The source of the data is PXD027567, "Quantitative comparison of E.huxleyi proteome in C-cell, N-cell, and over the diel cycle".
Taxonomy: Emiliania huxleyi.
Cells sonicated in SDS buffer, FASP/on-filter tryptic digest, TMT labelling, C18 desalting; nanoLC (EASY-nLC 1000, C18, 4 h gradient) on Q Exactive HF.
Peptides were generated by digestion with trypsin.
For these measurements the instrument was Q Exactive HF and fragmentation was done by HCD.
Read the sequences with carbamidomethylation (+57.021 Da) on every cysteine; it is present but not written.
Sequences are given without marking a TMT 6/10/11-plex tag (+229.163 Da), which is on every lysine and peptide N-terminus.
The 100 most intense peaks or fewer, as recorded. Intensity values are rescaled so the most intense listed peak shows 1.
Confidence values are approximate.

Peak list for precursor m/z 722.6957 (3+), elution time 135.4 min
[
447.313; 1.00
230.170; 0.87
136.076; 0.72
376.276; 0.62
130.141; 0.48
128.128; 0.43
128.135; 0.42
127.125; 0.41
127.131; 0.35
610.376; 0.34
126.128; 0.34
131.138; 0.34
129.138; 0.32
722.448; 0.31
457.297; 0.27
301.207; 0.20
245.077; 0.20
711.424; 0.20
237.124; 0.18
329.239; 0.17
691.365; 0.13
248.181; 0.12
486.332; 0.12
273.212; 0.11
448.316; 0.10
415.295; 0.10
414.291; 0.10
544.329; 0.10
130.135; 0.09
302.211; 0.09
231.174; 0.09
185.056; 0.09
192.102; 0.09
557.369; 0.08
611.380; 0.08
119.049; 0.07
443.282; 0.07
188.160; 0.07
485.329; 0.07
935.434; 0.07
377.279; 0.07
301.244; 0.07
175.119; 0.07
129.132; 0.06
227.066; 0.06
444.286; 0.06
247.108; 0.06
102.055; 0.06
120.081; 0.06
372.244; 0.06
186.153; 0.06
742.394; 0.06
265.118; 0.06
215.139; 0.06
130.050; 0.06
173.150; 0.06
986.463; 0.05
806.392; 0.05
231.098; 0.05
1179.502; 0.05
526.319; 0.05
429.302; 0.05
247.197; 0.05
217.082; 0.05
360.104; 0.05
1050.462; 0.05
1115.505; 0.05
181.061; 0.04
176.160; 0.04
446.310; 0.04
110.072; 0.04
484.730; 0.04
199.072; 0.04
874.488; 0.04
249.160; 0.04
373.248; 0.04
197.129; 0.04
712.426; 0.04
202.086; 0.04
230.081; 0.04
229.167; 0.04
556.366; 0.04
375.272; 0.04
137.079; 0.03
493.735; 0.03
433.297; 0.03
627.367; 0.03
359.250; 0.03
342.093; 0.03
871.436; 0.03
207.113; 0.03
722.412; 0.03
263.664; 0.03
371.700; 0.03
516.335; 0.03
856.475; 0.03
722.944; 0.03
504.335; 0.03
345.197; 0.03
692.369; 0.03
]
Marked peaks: 102.055: imm(E), 126.128: tag reporter, 127.125: tag reporter, 127.131: tag reporter, 128.128: tag reporter, 128.135: tag reporter, 129.132: tag reporter, 129.138: tag reporter, 130.135: tag reporter, 130.141: tag reporter, 131.138: tag reporter, 136.076: imm(Y), 137.079: imm(Y) isotope, 217.082: internal DE-CO, 227.066: internal DE-H2O, 230.170: intact tag, 231.174: intact tag isotope, 237.124: internal YT-CO, 245.077: internal DE, 247.108: internal YT-H2O, 265.118: internal YT, 301.244: a1, 329.239: b1, 342.093: internal DED-H2O, 359.250: y1-NH3, 360.104: internal DED, 376.276: y1, 377.279: y1 isotope, 429.302: a2, 447.313: y2, 448.316: y2 isotope, 457.297: b2, 516.335: a3, 526.319: b3-H2O, 544.329: b3, 610.376: y3, 611.380: y3 isotope, 627.367: b4-CH4SO, 691.365: b4, 692.369: b4 isotope, 711.424: y4, 712.426: y4 isotope, 742.394: b5-CH4SO, 806.392: b5, 856.475: y5-H2O, 871.436: b6-CH4SO, 874.488: y5, 935.434: b6, 986.463: b7-CH4SO, 1050.462: b7, 1115.505: b8-CH4SO, 1179.502: b8
Candidate: VQSM(+15.99)DEDELYTYAK
Posterior probability: 99%
Elemental formula: C89[13C]8H150N18[15N]2O33S
Precursor mass error: +2.2 ppm
Bonds covered: 13 of 13
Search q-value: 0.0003
Source protein: pyridoxal 5'-phosphate synthase (glutamine hydrolyzing) (EMIHUDRAFT_426056, R1BXE3)
Protein positions: 175-188
Organism: Emiliania huxleyi